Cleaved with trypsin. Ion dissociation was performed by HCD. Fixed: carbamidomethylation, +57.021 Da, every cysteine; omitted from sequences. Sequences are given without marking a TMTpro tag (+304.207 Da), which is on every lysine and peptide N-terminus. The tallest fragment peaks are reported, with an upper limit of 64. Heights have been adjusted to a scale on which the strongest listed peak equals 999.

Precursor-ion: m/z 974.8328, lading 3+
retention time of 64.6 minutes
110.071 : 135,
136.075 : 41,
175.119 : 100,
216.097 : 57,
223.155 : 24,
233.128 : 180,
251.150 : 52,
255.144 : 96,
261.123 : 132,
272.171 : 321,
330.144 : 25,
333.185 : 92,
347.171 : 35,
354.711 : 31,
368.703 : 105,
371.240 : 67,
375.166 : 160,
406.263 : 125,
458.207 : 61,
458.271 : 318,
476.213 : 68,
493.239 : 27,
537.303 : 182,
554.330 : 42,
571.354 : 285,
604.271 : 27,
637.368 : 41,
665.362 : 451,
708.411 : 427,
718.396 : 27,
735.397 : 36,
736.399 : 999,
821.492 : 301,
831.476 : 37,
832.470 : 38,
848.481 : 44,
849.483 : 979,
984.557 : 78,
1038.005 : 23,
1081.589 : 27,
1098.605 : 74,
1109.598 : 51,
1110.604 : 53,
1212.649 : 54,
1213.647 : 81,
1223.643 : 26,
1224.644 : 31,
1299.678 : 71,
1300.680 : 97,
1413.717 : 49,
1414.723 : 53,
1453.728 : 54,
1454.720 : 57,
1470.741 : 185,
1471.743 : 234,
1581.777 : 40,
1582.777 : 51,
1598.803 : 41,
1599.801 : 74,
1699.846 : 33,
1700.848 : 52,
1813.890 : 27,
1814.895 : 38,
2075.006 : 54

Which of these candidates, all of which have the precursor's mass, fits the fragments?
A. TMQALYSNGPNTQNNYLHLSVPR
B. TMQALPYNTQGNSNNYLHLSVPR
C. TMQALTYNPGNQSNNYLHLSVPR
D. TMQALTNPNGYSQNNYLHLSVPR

Answer: B
A count of matched b and y ions gives 17 for A, 24 for B, 18 for C and 17 for D.

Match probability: 0.99
Annotated peaks:
m/z 110.071: immonium H
m/z 136.075: immonium Y
m/z 175.119: y1
m/z 216.097: internal NT
m/z 223.155: internal LH-CO
m/z 233.128: internal PY-CO
m/z 251.150: internal LH
m/z 255.144: y2-NH3
m/z 261.123: internal PY
m/z 272.171: y2
m/z 354.711: y6^2+
m/z 371.240: y3
m/z 375.166: internal PYN
m/z 406.263: b1
m/z 458.271: y4
m/z 476.213: internal PYNT
m/z 537.303: b2
m/z 554.330: y5-NH3
m/z 571.354: y5
m/z 604.271: internal PYNTQ
m/z 637.368: a3
m/z 665.362: b3
m/z 708.411: y6
m/z 736.399: b4
m/z 821.492: y7
m/z 831.476: b5-H2O
m/z 849.483: b5
m/z 984.557: y8
m/z 1098.605: y9
m/z 1109.598: b7
m/z 1110.604: b7 13C
m/z 1212.649: y10
m/z 1213.647: y10 13C
m/z 1223.643: b8
m/z 1224.644: b8 13C
m/z 1299.678: y11
m/z 1300.680: y11 13C
m/z 1413.717: y12
m/z 1414.723: y12 13C
m/z 1453.728: y13-NH3
m/z 1454.720: y13-NH3 13C
m/z 1470.741: y13
m/z 1471.743: y13 13C
m/z 1581.777: y14-NH3
m/z 1582.777: y14-NH3 13C
m/z 1598.803: y14
m/z 1599.801: y14 13C
m/z 1699.846: y15
m/z 1700.848: y15 13C
m/z 1813.890: y16
m/z 1814.895: y16 13C